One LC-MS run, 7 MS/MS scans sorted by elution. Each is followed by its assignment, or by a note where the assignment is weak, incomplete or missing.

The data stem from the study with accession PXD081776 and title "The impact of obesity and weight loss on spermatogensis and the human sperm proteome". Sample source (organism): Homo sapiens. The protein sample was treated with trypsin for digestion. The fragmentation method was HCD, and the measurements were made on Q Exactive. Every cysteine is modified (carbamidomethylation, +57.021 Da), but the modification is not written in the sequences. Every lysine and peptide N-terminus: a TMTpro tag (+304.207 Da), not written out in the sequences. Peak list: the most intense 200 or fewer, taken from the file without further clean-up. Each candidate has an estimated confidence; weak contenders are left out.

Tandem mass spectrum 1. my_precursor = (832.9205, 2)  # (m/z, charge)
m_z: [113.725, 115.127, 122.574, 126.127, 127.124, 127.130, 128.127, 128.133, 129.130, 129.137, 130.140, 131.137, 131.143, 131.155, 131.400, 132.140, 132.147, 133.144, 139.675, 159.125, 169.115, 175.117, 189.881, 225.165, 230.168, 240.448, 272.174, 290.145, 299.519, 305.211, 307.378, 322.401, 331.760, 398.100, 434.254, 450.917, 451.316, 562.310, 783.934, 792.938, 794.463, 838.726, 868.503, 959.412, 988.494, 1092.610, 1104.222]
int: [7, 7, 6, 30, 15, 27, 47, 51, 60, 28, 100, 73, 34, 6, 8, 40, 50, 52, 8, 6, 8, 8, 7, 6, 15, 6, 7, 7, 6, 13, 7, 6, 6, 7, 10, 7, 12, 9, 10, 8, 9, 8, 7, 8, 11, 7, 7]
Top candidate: EQAS[Phospho]ASGAQK (prob. 95%)
Formula: C54[13C]14H116N15[15N]4O26P
Theoretical neutral mass: 1663.8428 Da
Share of listed intensity explained: 76%
Observed mass: 1663.826 Da
Peak assignments: 130.140 = reporter, 131.137 = reporter, 129.130 = reporter, 133.144 = reporter, 128.133 = reporter, 132.147 = reporter, 128.127 = reporter, 132.140 = reporter, 131.143 = reporter, 126.127 = reporter, 129.137 = reporter, 127.130 = reporter, 127.124 = reporter, 451.316 = y(1), 988.494 = b(8)-H3PO4, 434.254 = b(1), 783.934 = p-H3PO4++, 562.310 = b(2), 794.463 = y(5)

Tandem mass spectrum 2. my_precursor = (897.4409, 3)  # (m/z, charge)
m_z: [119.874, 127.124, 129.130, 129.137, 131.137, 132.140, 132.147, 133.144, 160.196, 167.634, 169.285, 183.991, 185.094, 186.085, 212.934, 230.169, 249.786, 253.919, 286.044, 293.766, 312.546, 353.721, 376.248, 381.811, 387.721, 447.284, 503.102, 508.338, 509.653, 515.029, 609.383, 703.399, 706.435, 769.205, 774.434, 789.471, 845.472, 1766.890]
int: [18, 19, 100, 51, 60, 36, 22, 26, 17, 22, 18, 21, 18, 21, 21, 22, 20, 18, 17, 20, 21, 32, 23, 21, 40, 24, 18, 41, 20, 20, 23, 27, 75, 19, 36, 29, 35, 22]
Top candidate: AAQQAASSSGQGQQAQT[Phospho]PTGK (prob. 85%)
Formula: C95[13C]14H183N30[15N]4O42P
Theoretical neutral mass: 2689.3318 Da
Share of listed intensity explained: 62%
Observed mass: 2689.301 Da
Peak assignments: 129.130 = reporter, 706.435 = y(4), 131.137 = reporter, 129.137 = reporter, 508.338 = y(2), 132.140 = reporter, 774.434 = b(5), 845.472 = b(6), 353.721 = y(4)++, 789.471 = y(5)-H3PO4, 703.399 = b(4), 133.144 = reporter, 447.284 = b(2), 376.248 = b(1), 609.383 = y(3), 132.147 = reporter, 186.085 = internal GQ, 127.124 = reporter

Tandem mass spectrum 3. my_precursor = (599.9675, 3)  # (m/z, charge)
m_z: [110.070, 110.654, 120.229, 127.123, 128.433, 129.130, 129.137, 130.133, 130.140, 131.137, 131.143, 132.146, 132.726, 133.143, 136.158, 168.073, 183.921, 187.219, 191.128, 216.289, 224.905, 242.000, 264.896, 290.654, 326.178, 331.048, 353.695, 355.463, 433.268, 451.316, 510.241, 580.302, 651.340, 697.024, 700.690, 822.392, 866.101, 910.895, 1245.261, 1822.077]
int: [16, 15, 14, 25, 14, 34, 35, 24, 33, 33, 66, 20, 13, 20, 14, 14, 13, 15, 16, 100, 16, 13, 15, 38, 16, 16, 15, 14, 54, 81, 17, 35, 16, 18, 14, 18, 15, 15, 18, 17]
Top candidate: GAM[Oxidation]ATGS[Phospho]GSNLK (prob. 40%); alternatively GAM[Oxidation]ATGSGS[Phospho]NLK (prob. 25%); alternatively GAM[Oxidation]AT[Phospho]GSGSNLK (prob. 25%)
Observed mass: 1796.881 Da
Peak assignments (top candidate): 451.316 = y(1), 131.143 = reporter, 433.268 = b(2), 580.302 = b(3), 129.137 = reporter, 129.130 = reporter, 131.137 = reporter, 130.140 = reporter, 127.123 = reporter, 130.133 = reporter, 133.143 = reporter, 132.146 = reporter, 651.340 = b(4)

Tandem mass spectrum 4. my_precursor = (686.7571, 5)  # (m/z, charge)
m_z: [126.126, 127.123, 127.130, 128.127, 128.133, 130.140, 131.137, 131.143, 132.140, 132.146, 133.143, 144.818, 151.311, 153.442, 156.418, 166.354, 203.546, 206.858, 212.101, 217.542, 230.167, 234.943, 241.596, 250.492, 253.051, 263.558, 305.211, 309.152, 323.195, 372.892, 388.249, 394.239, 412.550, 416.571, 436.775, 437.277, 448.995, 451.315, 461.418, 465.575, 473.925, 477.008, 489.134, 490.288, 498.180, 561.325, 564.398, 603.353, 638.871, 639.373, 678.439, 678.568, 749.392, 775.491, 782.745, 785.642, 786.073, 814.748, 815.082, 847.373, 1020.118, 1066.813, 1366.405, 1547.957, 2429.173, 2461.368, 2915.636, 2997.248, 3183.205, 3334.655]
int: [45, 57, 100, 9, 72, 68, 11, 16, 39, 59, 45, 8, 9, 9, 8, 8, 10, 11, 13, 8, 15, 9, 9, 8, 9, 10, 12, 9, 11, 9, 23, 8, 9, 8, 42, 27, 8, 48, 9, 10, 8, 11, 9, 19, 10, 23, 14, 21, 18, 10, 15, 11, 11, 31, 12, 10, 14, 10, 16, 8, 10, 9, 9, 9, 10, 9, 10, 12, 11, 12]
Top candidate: NAAPDKAPGSGDRVSGSSQS[Phospho]PPNLK (prob. 30%); alternatively NAAPDKAPGSGDRVS[Phospho]GSSQSPPNLK (prob. 15%); alternatively NAAPDKAPGS[Phospho]GDRVSGSSQSPPNLK (prob. 15%); alternatively NAAPDKAPGSGDRVSGS[Phospho]SQSPPNLK (prob. 15%)
Observed mass: 3428.749 Da
Peak assignments (top candidate): 127.130 = reporter, 128.133 = reporter, 130.140 = reporter, 132.146 = reporter, 127.123 = reporter, 451.315 = y(1), 133.143 = reporter, 126.126 = reporter, 436.775 = y(5)++, 132.140 = reporter, 775.491 = y(4), 437.277 = y(5)++ iso1, 561.325 = b(3), 388.249 = y(4)++, 603.353 = b(6)++, 490.288 = b(2), 638.871 = b(7)++, 131.143 = reporter, 678.439 = y(3), 564.398 = y(2), 305.211 = whole tag, 131.137 = reporter, 639.373 = b(7)++ iso1, 309.152 = internal PPN, 128.127 = reporter

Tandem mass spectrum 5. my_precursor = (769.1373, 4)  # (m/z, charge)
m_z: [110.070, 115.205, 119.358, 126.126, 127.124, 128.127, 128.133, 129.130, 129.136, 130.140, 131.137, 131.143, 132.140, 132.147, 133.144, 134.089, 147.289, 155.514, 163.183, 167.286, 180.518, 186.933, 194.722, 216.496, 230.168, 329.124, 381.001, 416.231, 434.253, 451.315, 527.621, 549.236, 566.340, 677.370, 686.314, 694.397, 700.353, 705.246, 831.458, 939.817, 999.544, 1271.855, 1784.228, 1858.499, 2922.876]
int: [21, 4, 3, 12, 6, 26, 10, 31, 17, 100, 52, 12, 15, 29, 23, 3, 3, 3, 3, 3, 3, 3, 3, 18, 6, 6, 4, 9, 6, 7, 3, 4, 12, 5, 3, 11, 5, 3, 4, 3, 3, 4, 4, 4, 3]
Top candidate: EEHS[Phospho]SKVQTSLCPAHQDK (prob. 30%); alternatively EEHSS[Phospho]KVQTSLCPAHQDK (prob. 25%); alternatively EEHSSKVQTS[Phospho]LCPAHQDK (prob. 20%); alternatively EEHSSKVQT[Phospho]SLCPAHQDK (prob. 15%)
Observed mass: 3072.520 Da
Peak assignments (top candidate): 130.140 = reporter, 131.137 = reporter, 129.130 = reporter, 132.147 = reporter, 128.127 = reporter, 133.144 = reporter, 110.070 = H immonium, 129.136 = reporter, 132.140 = reporter, 126.126 = reporter, 131.143 = reporter, 566.340 = y(2), 694.397 = y(3), 128.133 = reporter, 416.231 = y(4)++, 451.315 = y(1), 329.124 = internal CPA, 434.253 = b(1), 127.124 = reporter, 700.353 = b(3), 677.370 = y(3)-NH3, 549.236 = internal PAHQD, 831.458 = y(4), 999.544 = y(6)

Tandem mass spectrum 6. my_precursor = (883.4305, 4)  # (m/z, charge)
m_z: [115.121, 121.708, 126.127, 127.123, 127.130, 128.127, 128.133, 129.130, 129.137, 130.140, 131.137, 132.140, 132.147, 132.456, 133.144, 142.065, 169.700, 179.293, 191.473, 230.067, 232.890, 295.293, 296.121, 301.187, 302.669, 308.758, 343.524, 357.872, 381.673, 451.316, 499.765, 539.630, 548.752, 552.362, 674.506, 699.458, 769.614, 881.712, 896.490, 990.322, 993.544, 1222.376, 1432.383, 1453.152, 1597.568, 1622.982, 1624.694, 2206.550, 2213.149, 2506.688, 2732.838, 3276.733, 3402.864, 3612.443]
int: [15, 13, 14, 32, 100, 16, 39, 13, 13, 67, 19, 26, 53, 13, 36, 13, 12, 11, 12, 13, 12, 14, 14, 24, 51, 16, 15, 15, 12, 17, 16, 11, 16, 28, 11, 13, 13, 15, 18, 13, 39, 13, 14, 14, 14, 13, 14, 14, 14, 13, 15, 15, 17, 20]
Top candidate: RAS[Phospho]NPADVSDLRADDQVNQTPSEQTK (prob. 60%)
Observed mass: 3529.693 Da
Peak assignments: 127.130 = reporter, 130.140 = reporter, 132.147 = reporter, 128.133 = reporter, 993.544 = y(6), 133.144 = reporter, 127.123 = reporter, 552.362 = y(2), 132.140 = reporter, 301.187 = b(3)-H3PO4++, 131.137 = reporter, 896.490 = y(5), 451.316 = y(1), 548.752 = b(7)++, 499.765 = b(7)-H3PO4++, 128.127 = reporter, 126.127 = reporter, 129.130 = reporter, 129.137 = reporter

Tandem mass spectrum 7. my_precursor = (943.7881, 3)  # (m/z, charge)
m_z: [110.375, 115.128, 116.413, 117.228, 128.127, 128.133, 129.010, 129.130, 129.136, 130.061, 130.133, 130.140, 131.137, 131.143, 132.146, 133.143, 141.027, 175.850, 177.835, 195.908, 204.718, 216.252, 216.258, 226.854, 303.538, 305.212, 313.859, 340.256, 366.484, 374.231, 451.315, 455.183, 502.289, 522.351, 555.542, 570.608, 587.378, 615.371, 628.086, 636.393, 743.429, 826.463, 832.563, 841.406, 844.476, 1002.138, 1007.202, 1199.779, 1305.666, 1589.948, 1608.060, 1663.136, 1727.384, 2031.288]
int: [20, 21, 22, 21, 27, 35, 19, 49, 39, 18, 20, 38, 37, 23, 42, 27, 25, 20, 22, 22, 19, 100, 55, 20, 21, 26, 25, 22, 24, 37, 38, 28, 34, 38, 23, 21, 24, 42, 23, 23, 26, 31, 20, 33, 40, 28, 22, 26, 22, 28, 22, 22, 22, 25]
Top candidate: S[Phospho]QIQTPNPNQDQWSGQNAK (prob. 90%)
Formula: C105[13C]14H188N31[15N]4O42P
Theoretical neutral mass: 2828.3740 Da
Share of listed intensity explained: 41%
Observed mass: 2828.342 Da
Peak assignments: 129.130 = reporter, 615.371 = b(3)-H3PO4, 132.146 = reporter, 844.476 = b(5)-H3PO4, 129.136 = reporter, 130.140 = reporter, 522.351 = y(2), 451.315 = y(1), 131.137 = reporter, 128.133 = reporter, 502.289 = b(2)-H3PO4, 841.406 = b(4), 128.127 = reporter, 133.143 = reporter, 743.429 = b(4)-H3PO4, 305.212 = whole tag, 131.143 = reporter, 636.393 = y(3), 130.133 = reporter